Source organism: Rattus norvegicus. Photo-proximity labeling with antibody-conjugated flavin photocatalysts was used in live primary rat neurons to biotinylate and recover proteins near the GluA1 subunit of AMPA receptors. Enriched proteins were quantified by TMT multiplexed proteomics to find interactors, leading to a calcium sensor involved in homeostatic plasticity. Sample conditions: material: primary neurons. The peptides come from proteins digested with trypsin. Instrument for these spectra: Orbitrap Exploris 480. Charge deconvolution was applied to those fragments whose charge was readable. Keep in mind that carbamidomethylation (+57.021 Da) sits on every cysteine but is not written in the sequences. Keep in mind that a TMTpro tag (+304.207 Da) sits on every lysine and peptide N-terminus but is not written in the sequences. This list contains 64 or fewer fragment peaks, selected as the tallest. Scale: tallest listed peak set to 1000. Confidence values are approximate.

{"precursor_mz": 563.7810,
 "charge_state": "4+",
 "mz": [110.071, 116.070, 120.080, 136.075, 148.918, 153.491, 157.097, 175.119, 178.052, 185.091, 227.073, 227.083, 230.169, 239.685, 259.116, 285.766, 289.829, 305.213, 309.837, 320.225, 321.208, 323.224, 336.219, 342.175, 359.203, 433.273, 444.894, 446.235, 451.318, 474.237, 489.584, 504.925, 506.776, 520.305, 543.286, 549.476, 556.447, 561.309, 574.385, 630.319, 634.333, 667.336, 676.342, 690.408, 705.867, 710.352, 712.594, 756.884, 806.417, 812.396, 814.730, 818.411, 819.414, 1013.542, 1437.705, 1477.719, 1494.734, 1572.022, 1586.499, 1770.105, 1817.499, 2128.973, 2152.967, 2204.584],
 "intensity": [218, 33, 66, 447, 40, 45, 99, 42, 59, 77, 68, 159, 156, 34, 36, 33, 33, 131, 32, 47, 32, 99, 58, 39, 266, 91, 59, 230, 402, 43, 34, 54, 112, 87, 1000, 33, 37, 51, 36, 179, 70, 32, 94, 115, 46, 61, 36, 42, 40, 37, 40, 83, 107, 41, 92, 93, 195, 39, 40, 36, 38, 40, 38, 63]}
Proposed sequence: QSLGHGQHGSGSGQSPSPSR, probability 0.99
Precursor neutral mass: 2251.095 Da | Order taken from the database: L3-G4, H5-Q7, H8-S12, P18-S19
Fragment assignments: 110.071 is imm. H; 157.097 is internal SP-CO; 175.119 is y1; 185.091 is internal SP; 305.213 is cleaved tag; 342.175 is y3-NH3; 359.203 is y3; 433.273 is b1; 446.235 is y4; 506.776 is b7^2; 520.305 is b2; 543.286 is y5; 630.319 is y6; 667.336 is b11-NH3^2; 690.408 is b4; 710.352 is b12-H2O^2; 1437.705 is b12; 1477.719 is b13-NH3; 1494.734 is b13